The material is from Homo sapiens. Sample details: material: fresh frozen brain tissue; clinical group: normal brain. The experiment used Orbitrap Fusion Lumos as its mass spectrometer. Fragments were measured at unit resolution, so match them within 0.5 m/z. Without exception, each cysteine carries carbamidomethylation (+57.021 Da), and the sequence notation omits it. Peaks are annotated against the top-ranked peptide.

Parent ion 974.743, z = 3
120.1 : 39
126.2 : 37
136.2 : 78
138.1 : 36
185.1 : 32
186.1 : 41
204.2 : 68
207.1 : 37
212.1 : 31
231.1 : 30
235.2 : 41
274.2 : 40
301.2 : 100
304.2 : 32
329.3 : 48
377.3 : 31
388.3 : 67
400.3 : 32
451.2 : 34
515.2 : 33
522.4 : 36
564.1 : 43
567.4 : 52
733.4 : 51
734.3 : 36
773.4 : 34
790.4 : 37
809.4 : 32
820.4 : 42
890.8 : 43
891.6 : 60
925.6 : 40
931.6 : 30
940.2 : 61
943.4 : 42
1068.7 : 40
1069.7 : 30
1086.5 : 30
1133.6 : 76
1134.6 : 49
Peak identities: no ion series assigned
Interpretation: unidentified